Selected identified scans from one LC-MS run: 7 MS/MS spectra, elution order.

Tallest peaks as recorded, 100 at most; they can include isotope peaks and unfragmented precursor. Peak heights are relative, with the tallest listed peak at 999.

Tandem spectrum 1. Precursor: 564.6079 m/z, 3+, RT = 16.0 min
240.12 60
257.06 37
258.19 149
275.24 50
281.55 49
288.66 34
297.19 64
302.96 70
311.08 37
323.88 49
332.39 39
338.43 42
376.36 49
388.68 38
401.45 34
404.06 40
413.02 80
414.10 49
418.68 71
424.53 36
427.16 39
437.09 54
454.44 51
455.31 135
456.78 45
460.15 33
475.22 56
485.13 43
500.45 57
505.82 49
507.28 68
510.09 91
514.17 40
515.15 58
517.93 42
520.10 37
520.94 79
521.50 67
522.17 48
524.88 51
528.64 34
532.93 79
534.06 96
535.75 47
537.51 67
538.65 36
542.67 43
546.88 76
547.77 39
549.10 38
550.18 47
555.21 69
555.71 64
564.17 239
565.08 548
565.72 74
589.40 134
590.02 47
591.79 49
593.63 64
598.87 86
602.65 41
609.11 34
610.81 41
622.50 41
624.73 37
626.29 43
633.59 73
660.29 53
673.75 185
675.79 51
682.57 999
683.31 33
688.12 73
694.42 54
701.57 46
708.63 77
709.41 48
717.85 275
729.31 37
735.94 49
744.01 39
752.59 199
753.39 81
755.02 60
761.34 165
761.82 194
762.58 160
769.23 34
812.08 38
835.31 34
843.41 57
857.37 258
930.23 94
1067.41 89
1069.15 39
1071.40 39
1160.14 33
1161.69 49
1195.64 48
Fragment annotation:
mz,ion
275.24,y2 +QK
729.31,y6
843.41,y7 +N
930.23,y8 +S
1067.41,y9 +H
534.06,y9++
1195.64,y10 +Q
682.57,y12++ +PA
455.31,y12+++
717.85,y13++ +A
761.82,y14++ +S
258.19,b3 +AVS
589.40,y10-H2O++
752.59,y14-H2O++
673.75,y12-NH3++ or y12-H2O++
Possible sequences: {"AVSAPAQHSNSEHTQK": "confident, 99%"}

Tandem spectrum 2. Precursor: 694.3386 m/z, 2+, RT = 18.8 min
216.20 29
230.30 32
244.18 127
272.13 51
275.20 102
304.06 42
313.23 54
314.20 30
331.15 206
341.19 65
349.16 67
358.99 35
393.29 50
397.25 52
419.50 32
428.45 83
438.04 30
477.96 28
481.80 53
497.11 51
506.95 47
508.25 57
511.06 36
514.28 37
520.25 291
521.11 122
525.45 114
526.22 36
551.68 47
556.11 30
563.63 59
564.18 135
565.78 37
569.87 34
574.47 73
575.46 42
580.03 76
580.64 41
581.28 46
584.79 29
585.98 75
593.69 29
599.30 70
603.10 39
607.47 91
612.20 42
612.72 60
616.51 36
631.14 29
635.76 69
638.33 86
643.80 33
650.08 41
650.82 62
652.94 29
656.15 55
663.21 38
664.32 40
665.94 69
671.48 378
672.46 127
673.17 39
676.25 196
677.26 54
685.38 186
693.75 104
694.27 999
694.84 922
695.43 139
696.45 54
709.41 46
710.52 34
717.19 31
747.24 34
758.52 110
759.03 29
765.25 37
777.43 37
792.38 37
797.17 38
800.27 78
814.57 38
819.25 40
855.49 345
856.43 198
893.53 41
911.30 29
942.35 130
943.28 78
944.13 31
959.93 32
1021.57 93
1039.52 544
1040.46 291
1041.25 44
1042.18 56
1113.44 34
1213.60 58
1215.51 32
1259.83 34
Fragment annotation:
mz,ion
275.20,y2 +KK
574.47,y5 +PSD
671.48,y6 +P
758.52,y7 +S
855.49,y8 +P
428.45,y8++
942.35,y9 +S
1039.52,y10 +P
520.25,y10++
1213.60,y12 +SS
607.47,y12++
650.82,y13++ +S
349.16,b4
717.19,b8
911.30,b10 +PP
1113.44,b12 +SD
1021.57,y10-H2O
244.18,b3-H2O
331.15,b4-H2O
612.20,b7-H2O
893.53,b10-H2O
685.38,prec-H2O++
672.46,y6 M+1
856.43,y8 M+1
943.28,y9 M+1
1040.46,y10 M+1
Possible sequences: {"SSSSPSPSPPSDKK": "confident, 99%"}

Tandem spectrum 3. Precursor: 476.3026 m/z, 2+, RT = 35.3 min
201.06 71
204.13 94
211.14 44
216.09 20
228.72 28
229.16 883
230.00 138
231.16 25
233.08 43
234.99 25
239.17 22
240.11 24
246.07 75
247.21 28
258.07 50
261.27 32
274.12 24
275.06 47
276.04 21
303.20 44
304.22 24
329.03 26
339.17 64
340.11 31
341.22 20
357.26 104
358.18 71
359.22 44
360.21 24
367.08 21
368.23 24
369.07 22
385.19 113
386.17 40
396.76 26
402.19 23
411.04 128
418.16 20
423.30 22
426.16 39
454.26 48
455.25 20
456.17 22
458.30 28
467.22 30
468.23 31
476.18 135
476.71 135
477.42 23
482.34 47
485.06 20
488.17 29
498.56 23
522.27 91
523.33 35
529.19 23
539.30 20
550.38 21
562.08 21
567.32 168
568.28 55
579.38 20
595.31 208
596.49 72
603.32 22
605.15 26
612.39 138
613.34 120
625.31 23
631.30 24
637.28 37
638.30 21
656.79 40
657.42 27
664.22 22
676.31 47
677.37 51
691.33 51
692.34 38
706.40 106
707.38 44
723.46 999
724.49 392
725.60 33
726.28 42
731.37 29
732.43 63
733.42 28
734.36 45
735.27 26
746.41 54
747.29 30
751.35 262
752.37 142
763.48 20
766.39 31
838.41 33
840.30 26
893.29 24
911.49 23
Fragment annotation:
mz,ion
229.16,y2 +PL
357.26,y3 +K
567.32,y5 +PL
385.19,b3 +RVE
482.34,b4 +P
595.31,b5 +L
723.46,b6 +K
411.04,b7++ +P
211.14,y2-H2O
550.38,y5-NH3
239.17,b2-NH3
368.23,b3-NH3
706.40,b6-NH3
386.17,b3 M+1
568.28,y5 M+1
596.49,b5 M+1
707.38,b6-NH3 M+1
724.49,b6 M+1
Possible sequences: {"RVEPLKPL": "confident, 98%"}

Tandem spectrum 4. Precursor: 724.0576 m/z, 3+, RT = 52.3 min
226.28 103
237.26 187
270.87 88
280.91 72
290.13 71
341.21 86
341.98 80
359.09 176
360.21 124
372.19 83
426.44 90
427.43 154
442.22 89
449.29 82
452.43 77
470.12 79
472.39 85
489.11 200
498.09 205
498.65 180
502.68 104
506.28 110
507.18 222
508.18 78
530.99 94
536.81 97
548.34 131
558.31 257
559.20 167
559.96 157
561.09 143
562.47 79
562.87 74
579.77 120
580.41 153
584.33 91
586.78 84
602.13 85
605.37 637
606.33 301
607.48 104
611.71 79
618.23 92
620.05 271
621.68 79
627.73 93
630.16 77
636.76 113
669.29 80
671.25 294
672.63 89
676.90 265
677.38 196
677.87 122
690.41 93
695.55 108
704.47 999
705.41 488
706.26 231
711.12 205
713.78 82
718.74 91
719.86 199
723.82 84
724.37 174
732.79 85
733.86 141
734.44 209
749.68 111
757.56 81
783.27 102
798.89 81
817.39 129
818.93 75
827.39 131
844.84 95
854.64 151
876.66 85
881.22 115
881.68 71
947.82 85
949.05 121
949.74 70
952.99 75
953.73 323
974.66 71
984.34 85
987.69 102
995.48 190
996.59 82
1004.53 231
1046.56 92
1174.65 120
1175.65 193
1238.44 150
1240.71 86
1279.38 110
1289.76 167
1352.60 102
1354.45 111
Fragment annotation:
mz,ion
359.09,y3 +PSR
506.28,y4 +F
605.37,y5 +V
704.47,y6 +V
817.39,y7 +I
1046.56,y9 +DN
1174.65,y10 +Q
952.99,y16++
558.31,b4
671.25,b5 +I
881.68,b7 +PI
995.48,b8 +N
562.47,b9++ +Q
620.05,b10++ +D
1352.60,b11 +N
676.90,b11++
341.21,y3-H2O
606.33,y5 M+1
705.41,y6 M+1
996.59,b8 M+1
Possible sequences: {"TYHRIPINQDNIVVFPSR selected as M+1": "confident, 99%"}

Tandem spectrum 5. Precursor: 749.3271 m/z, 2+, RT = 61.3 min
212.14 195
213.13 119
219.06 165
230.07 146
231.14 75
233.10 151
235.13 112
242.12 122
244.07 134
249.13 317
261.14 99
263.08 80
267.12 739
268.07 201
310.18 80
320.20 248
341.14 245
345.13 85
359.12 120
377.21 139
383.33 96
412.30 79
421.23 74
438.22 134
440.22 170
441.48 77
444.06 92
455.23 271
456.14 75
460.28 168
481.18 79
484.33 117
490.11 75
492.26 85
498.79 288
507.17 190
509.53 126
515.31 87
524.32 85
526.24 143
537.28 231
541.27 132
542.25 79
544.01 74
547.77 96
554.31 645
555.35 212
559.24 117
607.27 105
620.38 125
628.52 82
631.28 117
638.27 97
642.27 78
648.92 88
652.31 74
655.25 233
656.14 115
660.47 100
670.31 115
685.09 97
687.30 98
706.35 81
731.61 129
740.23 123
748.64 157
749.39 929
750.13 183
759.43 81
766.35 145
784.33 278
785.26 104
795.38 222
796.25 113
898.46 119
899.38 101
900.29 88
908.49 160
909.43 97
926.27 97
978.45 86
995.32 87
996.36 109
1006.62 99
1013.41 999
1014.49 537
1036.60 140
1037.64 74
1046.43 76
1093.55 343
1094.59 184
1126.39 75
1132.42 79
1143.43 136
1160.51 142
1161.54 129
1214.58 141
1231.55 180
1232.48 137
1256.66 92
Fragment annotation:
mz,ion
267.12,y2 +FT
212.14,b2 +NP
455.23,b4 +DQ
554.31,b5 +V
655.25,b6 +T
784.33,b7 +E
898.46,b8 +N
1013.41,b9 +D
1160.51,b10 +F
1231.55,b11 +A
249.13,y2-H2O
320.20,y3-H2O
310.18,b3-NH3
438.22,b4-NH3
537.28,b5-NH3
638.27,b6-NH3
766.35,b7-H2O
996.36,b9-NH3
1143.43,b10-NH3
526.24,a5
1132.42,a10
740.23,prec-H2O++
456.14,b4 M+1
555.35,b5 M+1
656.14,b6 M+1
785.26,b7 M+1
1014.49,b9 M+1
1161.54,b10 M+1
1232.48,b11 M+1
Possible sequences: {"NPDQVTENDFAFT": "confident, 99%"}

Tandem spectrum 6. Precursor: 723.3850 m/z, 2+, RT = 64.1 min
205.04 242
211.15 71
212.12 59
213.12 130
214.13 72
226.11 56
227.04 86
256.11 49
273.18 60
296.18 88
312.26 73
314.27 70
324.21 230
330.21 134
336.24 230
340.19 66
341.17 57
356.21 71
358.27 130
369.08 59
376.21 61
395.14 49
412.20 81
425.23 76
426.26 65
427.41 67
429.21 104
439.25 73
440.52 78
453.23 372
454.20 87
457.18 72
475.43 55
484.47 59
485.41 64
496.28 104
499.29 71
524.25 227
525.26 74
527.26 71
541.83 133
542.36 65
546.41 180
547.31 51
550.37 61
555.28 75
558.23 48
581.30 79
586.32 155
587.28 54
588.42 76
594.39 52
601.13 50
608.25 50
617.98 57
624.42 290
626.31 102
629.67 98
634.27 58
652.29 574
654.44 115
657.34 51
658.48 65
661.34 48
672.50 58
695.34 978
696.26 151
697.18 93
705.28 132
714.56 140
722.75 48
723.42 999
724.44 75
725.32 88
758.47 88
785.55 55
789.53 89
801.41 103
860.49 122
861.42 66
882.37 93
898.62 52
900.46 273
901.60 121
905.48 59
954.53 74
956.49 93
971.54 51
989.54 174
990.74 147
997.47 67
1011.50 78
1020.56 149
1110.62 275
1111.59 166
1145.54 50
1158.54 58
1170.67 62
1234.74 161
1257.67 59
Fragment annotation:
mz,ion
336.24,y3 +FGL
546.41,y5 +PI
661.34,y6 +D
789.53,y7 +K
860.49,y8 +A
989.54,y9 +E
214.13,b3 +VGG
358.27,b5 +SG
457.18,b6 +V
586.32,b7 +E
657.34,b8 +A
785.55,b9 +K
900.46,b10 +D
997.47,b11 +P
1110.62,b12 +I
1257.67,b13 +F
971.54,y9-H2O
340.19,b5-H2O
439.25,b6-H2O
882.37,b10-H2O
273.18,a4
330.21,a5
429.21,a6
714.56,prec-H2O++
547.31,y5 M+1
587.28,b7 M+1
861.42,y8 M+1
901.60,b10 M+1
1111.59,b12 M+1
Possible sequences: {"VGGSGVEAKDPIFGL": "confident, 99%"}

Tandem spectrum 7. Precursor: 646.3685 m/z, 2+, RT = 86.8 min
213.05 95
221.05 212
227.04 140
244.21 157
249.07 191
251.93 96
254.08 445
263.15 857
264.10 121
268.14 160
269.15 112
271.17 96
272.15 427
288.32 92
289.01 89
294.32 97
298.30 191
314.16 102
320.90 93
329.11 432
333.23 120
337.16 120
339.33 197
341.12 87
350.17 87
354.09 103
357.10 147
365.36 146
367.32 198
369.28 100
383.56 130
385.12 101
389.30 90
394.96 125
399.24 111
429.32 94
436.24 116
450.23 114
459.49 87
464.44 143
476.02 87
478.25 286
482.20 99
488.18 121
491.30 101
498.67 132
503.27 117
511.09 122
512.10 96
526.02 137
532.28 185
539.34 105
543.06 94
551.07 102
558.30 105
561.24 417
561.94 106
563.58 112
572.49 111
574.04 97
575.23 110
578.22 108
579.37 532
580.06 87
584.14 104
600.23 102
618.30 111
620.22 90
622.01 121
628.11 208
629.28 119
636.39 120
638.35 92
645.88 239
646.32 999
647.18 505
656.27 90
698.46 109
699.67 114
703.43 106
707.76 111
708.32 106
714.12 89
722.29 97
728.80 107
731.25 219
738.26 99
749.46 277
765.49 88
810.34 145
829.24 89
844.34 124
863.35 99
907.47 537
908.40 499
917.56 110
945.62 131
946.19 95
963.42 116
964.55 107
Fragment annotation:
mz,ion
329.11,y2 +FY
656.27,y5 +LIT
810.34,y7 +PG
907.47,y8 +P
272.15,b3 +LGT
482.20,b5 +LP
579.37,b6 +P
636.39,b7 +G
749.46,b8 +L
254.08,b3-H2O
367.32,b4-H2O
244.21,a3
Possible sequences: {"LGTLPPGLITFY": "probable, 95%"}

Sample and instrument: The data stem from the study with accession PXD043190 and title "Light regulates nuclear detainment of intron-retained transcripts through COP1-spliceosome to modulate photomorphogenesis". Species sampled: Arabidopsis thaliana. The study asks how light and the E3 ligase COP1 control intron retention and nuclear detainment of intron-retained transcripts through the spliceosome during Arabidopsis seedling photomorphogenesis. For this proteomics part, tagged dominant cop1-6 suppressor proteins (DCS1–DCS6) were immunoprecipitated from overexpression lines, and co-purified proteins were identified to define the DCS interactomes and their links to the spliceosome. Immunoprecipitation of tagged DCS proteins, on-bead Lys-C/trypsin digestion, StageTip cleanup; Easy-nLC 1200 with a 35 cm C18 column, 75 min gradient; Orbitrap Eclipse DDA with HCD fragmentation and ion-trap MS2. Sample conditions: genotype: DCS5 overexpression (YFP tag); treatment: immunoprecipitation bait DCS5 (YFP tag). The digest was prepared with trypsin. The data were collected using HCD fragmentation. Expect fragment mass errors of up to 0.5 m/z.